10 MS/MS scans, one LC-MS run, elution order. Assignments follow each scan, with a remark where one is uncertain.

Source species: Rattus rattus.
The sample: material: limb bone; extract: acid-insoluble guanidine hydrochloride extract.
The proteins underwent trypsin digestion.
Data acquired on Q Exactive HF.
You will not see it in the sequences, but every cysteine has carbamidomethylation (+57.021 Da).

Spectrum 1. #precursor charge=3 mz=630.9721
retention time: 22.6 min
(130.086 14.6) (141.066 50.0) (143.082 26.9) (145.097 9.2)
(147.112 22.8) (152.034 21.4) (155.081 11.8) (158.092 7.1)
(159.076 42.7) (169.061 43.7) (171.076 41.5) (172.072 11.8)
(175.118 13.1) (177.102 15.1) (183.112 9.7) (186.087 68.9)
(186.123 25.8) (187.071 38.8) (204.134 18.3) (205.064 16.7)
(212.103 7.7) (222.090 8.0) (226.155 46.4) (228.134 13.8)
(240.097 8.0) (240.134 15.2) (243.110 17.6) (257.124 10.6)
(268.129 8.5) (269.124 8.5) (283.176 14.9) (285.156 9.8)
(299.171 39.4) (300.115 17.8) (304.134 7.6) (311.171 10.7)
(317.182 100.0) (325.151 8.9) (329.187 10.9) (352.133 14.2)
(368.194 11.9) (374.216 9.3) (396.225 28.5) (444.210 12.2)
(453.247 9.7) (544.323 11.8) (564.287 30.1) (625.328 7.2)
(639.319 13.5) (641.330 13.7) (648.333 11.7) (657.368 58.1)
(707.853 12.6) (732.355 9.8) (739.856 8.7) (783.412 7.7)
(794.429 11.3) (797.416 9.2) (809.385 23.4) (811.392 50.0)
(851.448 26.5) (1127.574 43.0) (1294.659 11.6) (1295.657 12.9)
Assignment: GQAGVM(ox)GFP(ox)GPKGTAGEP(ox)GK
Estimated probability: 35%
Identified fragments:
m/z 147.112: y1
m/z 204.134: y2
m/z 317.182: y3
m/z 732.355: y8
m/z 1127.574: y12
m/z 564.287: y12^2
m/z 739.856: y15^2
m/z 186.087: b2
m/z 257.124: b3
m/z 130.086: y1-NH3
m/z 186.123: y2-H2O
m/z 299.171: y3-H2O
m/z 707.853: y15-CH4SO^2
m/z 809.385: y17-NH3^2
m/z 169.061: b2-NH3
m/z 240.097: b3-NH3
m/z 158.092: a2
m/z 228.134: AGV internal
m/z 268.129: P(ox)GP internal
m/z 283.176: GPK internal
m/z 304.134: GVM(ox) internal
m/z 352.133: M(ox)GF internal
m/z 396.225: P(ox)GPK internal
m/z 453.247: P(ox)GPKG internal

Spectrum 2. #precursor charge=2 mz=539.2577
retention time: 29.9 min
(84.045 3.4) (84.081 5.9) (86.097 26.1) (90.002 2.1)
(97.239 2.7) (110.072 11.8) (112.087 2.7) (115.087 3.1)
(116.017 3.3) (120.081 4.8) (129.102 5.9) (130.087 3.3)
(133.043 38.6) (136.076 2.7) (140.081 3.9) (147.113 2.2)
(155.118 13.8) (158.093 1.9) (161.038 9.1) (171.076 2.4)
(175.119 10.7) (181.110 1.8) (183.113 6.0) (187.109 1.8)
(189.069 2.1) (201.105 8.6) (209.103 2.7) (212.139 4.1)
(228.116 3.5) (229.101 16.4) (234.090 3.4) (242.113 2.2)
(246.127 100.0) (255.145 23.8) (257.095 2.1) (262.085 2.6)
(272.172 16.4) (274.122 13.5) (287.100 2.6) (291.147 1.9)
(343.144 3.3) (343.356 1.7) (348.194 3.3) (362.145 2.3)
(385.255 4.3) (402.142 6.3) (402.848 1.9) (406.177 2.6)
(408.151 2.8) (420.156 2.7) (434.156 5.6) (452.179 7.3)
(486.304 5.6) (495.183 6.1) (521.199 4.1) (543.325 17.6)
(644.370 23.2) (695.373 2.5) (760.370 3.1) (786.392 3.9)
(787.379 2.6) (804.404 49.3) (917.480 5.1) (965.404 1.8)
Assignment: CLCTGTLPR
Estimated probability: 90%
Modifications: only the fixed ones | Explained intensity: 66% | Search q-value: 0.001
Identified fragments:
m/z 175.119: y1
m/z 272.172: y2
m/z 385.255: y3
m/z 486.304: y4
m/z 543.325: y5
m/z 644.370: y6
m/z 804.404: y7
m/z 917.480: y8
m/z 274.122: b2
m/z 434.156: b3
m/z 158.093: y1-NH3
m/z 255.145: y2-NH3
m/z 786.392: y7-H2O
m/z 787.379: y7-NH3
m/z 133.043: a1
m/z 246.127: a2
m/z 234.090: CT-CO internal
m/z 262.085: CT internal
m/z 420.156: CTGT internal
m/z 86.097: Imm-L/I
m/z 112.087: Imm-R-NH3

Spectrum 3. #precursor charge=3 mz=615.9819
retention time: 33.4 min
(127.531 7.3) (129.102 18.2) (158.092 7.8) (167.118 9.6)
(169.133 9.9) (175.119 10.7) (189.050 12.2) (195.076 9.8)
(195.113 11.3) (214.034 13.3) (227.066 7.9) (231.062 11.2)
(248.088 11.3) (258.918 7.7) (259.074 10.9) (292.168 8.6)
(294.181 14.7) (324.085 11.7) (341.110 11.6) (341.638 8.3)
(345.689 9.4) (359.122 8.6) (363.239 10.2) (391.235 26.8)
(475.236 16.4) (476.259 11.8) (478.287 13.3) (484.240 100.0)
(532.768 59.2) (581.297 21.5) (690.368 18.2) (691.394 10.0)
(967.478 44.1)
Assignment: AIRHPDYNPPPVIQND
Estimated probability: 90%
Modifications: none | Explained intensity: 68% | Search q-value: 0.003
Identified fragments:
m/z 248.088: y2
m/z 478.287: b4
m/z 690.368: b6
m/z 345.689: b6^2
m/z 967.478: b8
m/z 484.240: b8^2
m/z 532.768: b9^2
m/z 581.297: b10^2
m/z 231.062: y2-NH3
m/z 359.122: y3-NH3
m/z 167.118: b2-H2O
m/z 475.236: b8-H2O^2
m/z 195.113: PP internal
m/z 292.168: PPP internal
m/z 294.181: PPV internal
m/z 391.235: PPPV internal

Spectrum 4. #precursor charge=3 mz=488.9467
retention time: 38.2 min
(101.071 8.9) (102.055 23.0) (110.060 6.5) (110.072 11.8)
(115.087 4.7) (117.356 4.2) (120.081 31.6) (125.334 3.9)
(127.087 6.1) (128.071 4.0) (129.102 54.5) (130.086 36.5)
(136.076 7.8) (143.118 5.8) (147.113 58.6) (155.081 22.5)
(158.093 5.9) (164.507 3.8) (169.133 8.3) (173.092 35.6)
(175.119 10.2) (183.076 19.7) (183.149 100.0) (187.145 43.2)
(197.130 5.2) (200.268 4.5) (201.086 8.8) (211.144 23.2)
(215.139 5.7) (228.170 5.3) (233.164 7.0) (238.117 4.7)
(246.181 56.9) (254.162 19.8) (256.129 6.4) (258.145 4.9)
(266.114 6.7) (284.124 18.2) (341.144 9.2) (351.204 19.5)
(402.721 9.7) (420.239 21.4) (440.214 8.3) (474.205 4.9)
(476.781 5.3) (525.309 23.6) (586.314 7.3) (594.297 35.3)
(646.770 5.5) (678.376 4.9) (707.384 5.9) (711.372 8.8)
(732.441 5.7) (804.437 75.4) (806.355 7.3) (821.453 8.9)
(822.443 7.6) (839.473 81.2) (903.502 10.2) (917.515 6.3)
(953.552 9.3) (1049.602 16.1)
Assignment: EATLPLPRPQDVK at M+1
Estimated probability: 99%
Modifications: none | Explained intensity: 50% | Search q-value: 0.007
Identified fragments:
m/z 147.113: y1
m/z 246.181: y2
m/z 586.314: y5
m/z 839.473: y7
m/z 420.239: y7^2
m/z 476.781: y8^2
m/z 1049.602: y9
m/z 525.309: y9^2
m/z 201.086: b2
m/z 129.102: y1-H2O
m/z 130.086: y1-NH3
m/z 228.170: y2-H2O
m/z 821.453: y7-H2O
m/z 822.443: y7-NH3
m/z 183.076: b2-H2O
m/z 284.124: b3-H2O
m/z 102.055: a1
m/z 173.092: a2
m/z 341.144: PQD internal
m/z 440.214: PQDV internal
m/z 594.297: PRPQD internal
m/z 101.071: Imm-Q

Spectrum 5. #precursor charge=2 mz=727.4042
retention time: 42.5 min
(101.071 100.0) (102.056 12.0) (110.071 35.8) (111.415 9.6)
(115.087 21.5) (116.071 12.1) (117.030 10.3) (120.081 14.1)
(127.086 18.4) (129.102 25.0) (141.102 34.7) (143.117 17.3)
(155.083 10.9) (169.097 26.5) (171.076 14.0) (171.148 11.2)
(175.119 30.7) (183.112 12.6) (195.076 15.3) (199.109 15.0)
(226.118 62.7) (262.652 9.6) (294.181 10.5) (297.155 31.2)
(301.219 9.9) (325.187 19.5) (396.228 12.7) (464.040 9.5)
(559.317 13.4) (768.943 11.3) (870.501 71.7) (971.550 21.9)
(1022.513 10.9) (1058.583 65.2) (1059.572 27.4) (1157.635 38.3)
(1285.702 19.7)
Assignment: APQVSTPTLVE(me)AAR
Estimated probability: 85%
Modifications: methylation on E11 | Explained intensity: 63% | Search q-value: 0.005
Identified fragments:
m/z 175.119: y1
m/z 559.317: y5
m/z 870.501: y8
m/z 971.550: y9
m/z 1058.583: y10
m/z 1157.635: y11
m/z 1285.702: y12
m/z 169.097: b2
m/z 297.155: b3
m/z 396.228: b4
m/z 141.102: a2
m/z 199.109: TP internal
m/z 226.118: PQ internal
m/z 325.187: PQV internal
m/z 101.071: Imm-Q

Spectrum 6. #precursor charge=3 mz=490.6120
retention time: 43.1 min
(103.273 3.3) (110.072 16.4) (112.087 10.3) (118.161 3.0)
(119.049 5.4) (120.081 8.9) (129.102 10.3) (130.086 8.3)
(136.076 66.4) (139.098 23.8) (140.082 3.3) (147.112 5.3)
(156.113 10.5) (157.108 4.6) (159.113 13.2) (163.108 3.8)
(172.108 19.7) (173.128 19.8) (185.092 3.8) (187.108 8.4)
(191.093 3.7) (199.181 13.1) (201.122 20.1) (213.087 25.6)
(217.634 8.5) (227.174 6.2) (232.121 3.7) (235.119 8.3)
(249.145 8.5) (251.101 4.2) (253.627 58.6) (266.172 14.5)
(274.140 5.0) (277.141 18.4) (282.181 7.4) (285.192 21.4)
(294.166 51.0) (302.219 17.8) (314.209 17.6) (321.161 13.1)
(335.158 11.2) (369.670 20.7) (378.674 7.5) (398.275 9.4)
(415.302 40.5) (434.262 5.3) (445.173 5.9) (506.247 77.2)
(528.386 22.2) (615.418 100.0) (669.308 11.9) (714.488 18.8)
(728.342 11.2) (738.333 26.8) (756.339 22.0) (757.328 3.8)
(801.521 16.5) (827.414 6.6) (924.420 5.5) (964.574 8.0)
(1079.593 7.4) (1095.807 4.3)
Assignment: RHPDYSVSLLLR(me)
Estimated probability: 90%
Modifications: methylation on R12 | Explained intensity: 82% | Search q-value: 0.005
Identified fragments:
m/z 302.219: y2
m/z 415.302: y3
m/z 528.386: y4
m/z 615.418: y5
m/z 714.488: y6
m/z 801.521: y7
m/z 964.574: y8
m/z 294.166: b2
m/z 506.247: b4
m/z 253.627: b4^2
m/z 669.308: b5
m/z 335.158: b5^2
m/z 756.339: b6
m/z 378.674: b6^2
m/z 172.108: y1-NH3
m/z 285.192: y2-NH3
m/z 398.275: y3-NH3
m/z 277.141: b2-NH3
m/z 187.108: b3-H2O^2
m/z 738.333: b6-H2O
m/z 369.670: b6-H2O^2
m/z 266.172: a2
m/z 728.342: a6
m/z 173.128: SL-CO internal
m/z 185.092: PD-CO internal
m/z 199.181: LL-CO internal
m/z 201.122: SL internal
m/z 213.087: PD internal
m/z 227.174: LL internal
m/z 235.119: HP internal
m/z 251.101: YS internal
m/z 274.140: SVS internal
m/z 314.209: SLL internal
m/z 110.072: Imm-H
m/z 112.087: Imm-R-NH3
m/z 136.076: Imm-Y

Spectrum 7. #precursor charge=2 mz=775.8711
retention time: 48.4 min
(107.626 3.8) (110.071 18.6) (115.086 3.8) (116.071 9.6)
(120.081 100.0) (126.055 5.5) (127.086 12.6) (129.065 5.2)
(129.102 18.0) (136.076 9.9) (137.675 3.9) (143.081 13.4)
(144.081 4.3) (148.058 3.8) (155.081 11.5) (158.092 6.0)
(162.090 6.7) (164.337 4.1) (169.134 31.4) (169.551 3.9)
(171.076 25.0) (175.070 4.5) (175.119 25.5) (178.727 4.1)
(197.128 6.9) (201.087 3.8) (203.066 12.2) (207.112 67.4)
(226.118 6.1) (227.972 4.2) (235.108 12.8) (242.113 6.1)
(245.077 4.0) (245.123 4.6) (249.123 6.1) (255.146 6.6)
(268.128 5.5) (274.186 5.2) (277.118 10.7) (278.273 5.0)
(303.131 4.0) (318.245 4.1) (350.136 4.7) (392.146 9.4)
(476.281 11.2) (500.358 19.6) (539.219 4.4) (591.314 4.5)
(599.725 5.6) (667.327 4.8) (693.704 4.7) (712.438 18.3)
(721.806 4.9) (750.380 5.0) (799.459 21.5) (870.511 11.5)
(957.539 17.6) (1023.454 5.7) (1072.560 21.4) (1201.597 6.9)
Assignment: SDFEDSASPDLLVR
Estimated probability: 99%
Modifications: none | Explained intensity: 41% | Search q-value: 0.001
Identified fragments:
m/z 175.119: y1
m/z 274.186: y2
m/z 500.358: y4
m/z 712.438: y6
m/z 799.459: y7
m/z 870.511: y8
m/z 957.539: y9
m/z 1072.560: y10
m/z 1201.597: y11
m/z 203.066: b2
m/z 350.136: b3
m/z 158.092: y1-NH3
m/z 175.070: a2
m/z 392.146: DFE internal
m/z 120.081: Imm-F

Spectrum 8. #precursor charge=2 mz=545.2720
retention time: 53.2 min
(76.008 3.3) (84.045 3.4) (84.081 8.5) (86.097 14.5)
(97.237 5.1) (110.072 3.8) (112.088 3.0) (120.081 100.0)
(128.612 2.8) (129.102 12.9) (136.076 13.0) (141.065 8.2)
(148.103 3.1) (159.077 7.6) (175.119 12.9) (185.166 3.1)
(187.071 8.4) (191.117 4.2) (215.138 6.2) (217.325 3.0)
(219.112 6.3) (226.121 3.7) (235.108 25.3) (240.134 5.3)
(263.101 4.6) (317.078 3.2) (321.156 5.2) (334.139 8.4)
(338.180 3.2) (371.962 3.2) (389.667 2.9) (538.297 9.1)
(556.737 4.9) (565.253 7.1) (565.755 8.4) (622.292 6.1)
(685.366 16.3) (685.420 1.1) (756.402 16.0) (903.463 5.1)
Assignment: ADFAFSLYR
Estimated probability: 99%
Modifications: none | Explained intensity: 71% | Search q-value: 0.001
Identified fragments:
m/z 175.119: y1
m/z 338.180: y2
m/z 538.297: y4
m/z 685.366: y5
m/z 756.402: y6
m/z 903.463: y7
m/z 187.071: b2
m/z 334.139: b3
m/z 321.156: y2-NH3
m/z 159.077: a2
m/z 191.117: FA-CO internal
m/z 219.112: FA internal
m/z 235.108: FS internal
m/z 263.101: DF internal
m/z 86.097: Imm-L/I
m/z 112.088: Imm-R-NH3
m/z 120.081: Imm-F
m/z 136.076: Imm-Y

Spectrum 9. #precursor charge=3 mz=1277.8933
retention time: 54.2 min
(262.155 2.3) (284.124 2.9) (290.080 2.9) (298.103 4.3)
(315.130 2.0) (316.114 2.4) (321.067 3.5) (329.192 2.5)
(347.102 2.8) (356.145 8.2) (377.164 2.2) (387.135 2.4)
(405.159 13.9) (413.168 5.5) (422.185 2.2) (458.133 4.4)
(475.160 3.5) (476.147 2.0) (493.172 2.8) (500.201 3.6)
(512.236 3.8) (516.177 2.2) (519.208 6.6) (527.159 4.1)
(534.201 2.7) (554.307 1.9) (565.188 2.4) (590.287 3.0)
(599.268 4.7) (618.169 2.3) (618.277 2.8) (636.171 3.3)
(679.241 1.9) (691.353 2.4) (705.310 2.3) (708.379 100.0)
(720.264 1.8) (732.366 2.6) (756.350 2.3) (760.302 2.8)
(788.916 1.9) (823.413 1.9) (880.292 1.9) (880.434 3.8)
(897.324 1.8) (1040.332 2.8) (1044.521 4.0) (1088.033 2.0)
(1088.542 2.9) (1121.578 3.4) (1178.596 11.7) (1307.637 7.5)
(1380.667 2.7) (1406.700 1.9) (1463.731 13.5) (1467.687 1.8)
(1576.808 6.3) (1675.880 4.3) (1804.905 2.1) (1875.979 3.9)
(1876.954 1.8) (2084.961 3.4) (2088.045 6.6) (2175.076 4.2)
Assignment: EGECCPFCPEEYVSPDAEVIGVEGP(ox)KGDPGPQGPR
Estimated probability: 75%
Identified fragments:
m/z 329.192: y3
m/z 554.307: y5
m/z 708.379: y7
m/z 823.413: y8
m/z 880.434: y9
m/z 1121.578: y11
m/z 1178.596: y12
m/z 1307.637: y13
m/z 1406.700: y14
m/z 1463.731: y15
m/z 732.366: y15^2
m/z 1576.808: y16
m/z 788.916: y16^2
m/z 1675.880: y17
m/z 1804.905: y18
m/z 1875.979: y19
m/z 2088.045: y21
m/z 1044.521: y21^2
m/z 2175.076: y22
m/z 1088.033: y22^2
m/z 316.114: b3
m/z 476.147: b4
m/z 636.171: b5
m/z 880.292: b7
m/z 1040.332: b8
m/z 691.353: y7-NH3
m/z 1467.687: y28-H2O^2
m/z 298.103: b3-H2O
m/z 458.133: b4-H2O
m/z 618.169: b5-H2O
m/z 284.124: PDA internal
m/z 290.080: EC internal
m/z 321.067: CC internal
m/z 347.102: GEC internal
m/z 356.145: PEE internal
m/z 387.135: CPE internal
m/z 405.159: CPF internal
m/z 413.168: PDAE internal
m/z 512.236: PDAEV internal
m/z 516.177: CPEE internal
m/z 519.208: PEEY internal
m/z 534.201: FCPE internal
m/z 565.188: CCPF internal
m/z 618.277: PEEYV internal
m/z 705.310: PEEYVS internal
m/z 760.302: PFCPEE internal
m/z 1088.542: y22^2 iso1

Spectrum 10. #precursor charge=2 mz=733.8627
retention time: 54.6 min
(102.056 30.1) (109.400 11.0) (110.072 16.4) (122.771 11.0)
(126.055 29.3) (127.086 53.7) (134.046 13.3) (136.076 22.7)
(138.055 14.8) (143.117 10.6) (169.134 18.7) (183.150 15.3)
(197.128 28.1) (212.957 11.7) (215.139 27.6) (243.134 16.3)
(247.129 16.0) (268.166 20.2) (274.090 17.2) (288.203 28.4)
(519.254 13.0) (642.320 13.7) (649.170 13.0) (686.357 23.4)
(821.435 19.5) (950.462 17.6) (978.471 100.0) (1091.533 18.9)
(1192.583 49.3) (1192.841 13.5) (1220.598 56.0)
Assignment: RPFGEVYELEID
Estimated probability: 80%
Identified fragments:
m/z 134.046: y1
m/z 247.129: y2
m/z 686.357: b6
m/z 978.471: b8
m/z 1091.533: b9
m/z 1220.598: b10
m/z 102.056: Imm-E
m/z 136.076: Imm-Y